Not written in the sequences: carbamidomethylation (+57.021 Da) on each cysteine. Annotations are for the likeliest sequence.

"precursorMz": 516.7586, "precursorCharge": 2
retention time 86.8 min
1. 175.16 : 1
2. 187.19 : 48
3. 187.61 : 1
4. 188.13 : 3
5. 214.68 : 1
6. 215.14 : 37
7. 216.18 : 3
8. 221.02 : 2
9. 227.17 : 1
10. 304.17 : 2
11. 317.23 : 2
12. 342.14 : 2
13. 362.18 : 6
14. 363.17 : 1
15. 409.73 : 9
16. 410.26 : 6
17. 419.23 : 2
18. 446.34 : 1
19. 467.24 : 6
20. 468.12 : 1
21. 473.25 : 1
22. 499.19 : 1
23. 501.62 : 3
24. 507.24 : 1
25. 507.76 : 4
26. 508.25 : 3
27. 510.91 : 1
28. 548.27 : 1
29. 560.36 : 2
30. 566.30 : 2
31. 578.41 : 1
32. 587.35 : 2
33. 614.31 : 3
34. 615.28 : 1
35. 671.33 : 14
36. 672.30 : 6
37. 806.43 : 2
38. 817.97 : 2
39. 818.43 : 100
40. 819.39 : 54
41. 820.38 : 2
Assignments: 175.16 is y1, 187.19 is a2, 215.14 is b2, 304.17 is y2, 362.18 is b3, 363.17 is b3+i, 409.73 is y6^2, 419.23 is b4, 467.24 is y3, 468.12 is y3+i, 507.76 is prec-18^2, 566.30 is b5, 614.31 is y4, 615.28 is y4+i, 671.33 is y5, 672.30 is y5+i, 818.43 is y6, 819.39 is y6+i
Matches:
#1 TIFGFYER [0.99]
Calculated mass: 1031.5076 Da
Precursor mass error: -4.8 ppm
Matched intensity: 87%
Bond coverage: 6 of 7
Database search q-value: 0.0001
Measured neutral mass: 1031.503 Da
Residues the ladder does not order: T1-I2

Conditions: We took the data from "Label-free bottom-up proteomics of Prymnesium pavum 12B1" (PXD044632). Sample species: Prymnesium parvum. Experimental condition: strain: 12B1; material: lyophilized cell pellet; extract: tryptic peptides (urea/SDS lysate). The protease here was trypsin. Precursors were fragmented using CID; instrument: Orbitrap Fusion. Low-resolution MS/MS; allow 0.5 m/z on fragment masses.